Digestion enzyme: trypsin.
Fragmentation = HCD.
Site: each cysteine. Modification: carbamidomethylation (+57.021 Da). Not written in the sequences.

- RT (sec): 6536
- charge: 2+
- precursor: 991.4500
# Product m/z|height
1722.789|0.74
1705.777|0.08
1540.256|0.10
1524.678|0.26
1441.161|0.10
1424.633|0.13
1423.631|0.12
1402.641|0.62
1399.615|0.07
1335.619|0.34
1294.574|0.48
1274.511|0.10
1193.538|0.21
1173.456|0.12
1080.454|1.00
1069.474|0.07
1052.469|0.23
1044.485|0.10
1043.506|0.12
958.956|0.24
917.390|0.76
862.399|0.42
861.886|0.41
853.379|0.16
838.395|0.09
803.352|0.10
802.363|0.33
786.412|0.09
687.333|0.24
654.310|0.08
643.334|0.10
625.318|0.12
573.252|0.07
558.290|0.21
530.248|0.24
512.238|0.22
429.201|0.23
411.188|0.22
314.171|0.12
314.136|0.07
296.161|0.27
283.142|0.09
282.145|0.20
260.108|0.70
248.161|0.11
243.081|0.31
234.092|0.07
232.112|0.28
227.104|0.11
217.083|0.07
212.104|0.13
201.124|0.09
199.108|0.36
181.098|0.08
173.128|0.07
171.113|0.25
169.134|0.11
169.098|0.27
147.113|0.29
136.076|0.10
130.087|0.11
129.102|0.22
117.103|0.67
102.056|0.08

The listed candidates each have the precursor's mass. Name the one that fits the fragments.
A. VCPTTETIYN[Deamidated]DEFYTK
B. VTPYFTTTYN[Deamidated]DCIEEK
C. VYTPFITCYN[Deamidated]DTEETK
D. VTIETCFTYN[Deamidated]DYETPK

(A)
The b and y ions that match come to 14 for A, 2 for B, 2 for C and 2 for D.

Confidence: high, 90%
Identified fragments: y1 = 147.113 | y2 = 248.161 | y4 = 558.290 | y5 = 687.333 | y6 = 802.363 | y7 = 917.390 | y8 = 1080.454 | y9 = 1193.538 | y10 = 1294.574 | y11 = 1423.631 | y12 = 1524.678 | y14 = 1722.789 | y14 2+ = 861.886 | b2 = 260.108 | y1-H2O = 129.102 | y1-NH3 = 130.087 | y14-NH3 2+ = 853.379 | a2 = 232.112 | int. PT-CO = 171.113 | int. PT-H2O = 181.098 | int. PT = 199.108 | int. PTTE = 429.201 | int. PTTET = 530.248 | int. PTTETI = 643.334 | imm(E) = 102.056 | imm(Y) = 136.076 | y11 13C = 1424.633